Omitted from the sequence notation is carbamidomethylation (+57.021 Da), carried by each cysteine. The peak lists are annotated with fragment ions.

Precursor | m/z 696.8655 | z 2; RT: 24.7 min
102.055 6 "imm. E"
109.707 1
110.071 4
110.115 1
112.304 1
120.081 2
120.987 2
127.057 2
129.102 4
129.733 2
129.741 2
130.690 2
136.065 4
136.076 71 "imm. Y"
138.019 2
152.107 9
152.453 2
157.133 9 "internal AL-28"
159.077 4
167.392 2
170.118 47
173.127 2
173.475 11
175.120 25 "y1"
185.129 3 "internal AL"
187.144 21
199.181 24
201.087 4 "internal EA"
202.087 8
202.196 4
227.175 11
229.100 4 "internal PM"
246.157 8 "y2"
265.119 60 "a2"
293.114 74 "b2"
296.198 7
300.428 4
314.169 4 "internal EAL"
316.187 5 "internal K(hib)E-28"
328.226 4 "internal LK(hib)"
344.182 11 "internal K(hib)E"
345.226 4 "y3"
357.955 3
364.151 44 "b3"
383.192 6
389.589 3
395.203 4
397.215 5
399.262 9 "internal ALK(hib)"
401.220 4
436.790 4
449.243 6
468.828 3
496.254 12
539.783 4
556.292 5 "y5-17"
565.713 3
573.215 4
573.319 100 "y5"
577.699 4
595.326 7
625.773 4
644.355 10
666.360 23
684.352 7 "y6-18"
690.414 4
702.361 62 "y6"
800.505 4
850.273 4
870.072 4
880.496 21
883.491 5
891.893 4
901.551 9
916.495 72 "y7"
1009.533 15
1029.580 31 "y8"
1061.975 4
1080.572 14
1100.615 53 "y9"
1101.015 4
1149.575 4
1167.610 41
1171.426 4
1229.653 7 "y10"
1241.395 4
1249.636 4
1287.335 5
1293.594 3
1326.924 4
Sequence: YEALK(hib)EPMVAR
Chance of being right: 0.90
Elemental formula: C62H101N15O19S | Precursor mass error: +3.3 ppm | Protein: Spectrin alpha chain, non-erythrocytic 1 (Sptan1, P16546) | Taxon: Mus musculus | Order not fixed by the main ion series: P7-M8

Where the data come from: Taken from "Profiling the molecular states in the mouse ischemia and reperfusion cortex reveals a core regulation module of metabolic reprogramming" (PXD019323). Sample: Mus musculus. Brain tissue lysed in 8 M urea, reduced, alkylated, trypsin digested; lactylpeptides enriched with pan anti-lactyllysine antibody beads; nanoLC (EASY-nLC 1000, 15 cm C18) on Q Exactive Plus, DDA top 12. Cleaved with trypsin. MS instrument: Q Exactive Plus | fragmentation: HCD.